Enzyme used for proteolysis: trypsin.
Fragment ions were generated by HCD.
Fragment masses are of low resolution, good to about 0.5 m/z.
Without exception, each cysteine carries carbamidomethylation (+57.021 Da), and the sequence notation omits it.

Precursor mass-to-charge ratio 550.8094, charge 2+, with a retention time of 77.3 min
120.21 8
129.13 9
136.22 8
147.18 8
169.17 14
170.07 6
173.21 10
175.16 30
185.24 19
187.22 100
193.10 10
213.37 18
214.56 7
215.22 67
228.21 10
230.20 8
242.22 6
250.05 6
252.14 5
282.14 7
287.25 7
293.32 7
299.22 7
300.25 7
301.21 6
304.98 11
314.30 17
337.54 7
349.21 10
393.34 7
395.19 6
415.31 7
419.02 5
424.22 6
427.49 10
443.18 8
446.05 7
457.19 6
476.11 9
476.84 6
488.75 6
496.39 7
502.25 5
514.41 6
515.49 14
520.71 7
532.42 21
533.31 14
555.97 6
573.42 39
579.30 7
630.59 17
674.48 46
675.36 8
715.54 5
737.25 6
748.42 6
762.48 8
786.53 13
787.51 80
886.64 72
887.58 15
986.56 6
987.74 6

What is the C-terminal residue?
R (arginine).

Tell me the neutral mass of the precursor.
First m/z − 1.00728, then × 2: 1099.604 Da.

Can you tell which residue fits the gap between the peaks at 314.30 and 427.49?
The spacing of 113.19 matches leucine or isoleucine (L/I), whose residue mass is 113.08.

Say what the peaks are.
187.22 is a2, 787.51 is y6, 886.64 is y7, 215.22 is b2, 674.48 is y5, 573.42 is y4, 175.16 is y1, 314.30 is b3, 887.58 is y7 13C, 427.49 is b4, 476.11 is y3, 675.36 is y5 13C, 287.25 is y4^2

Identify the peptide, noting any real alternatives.
TLVITPWDR 99%

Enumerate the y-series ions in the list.
y1, y3, y4, y5, y6 and y7.

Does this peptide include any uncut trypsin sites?
None were missed.

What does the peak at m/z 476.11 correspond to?
The ion y3 accounts for m/z 476.11: the last 3 residues (WDR), charge 1+.

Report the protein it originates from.
Ribosome-recycling factor (frr, Q9RU82), residues 66 to 74.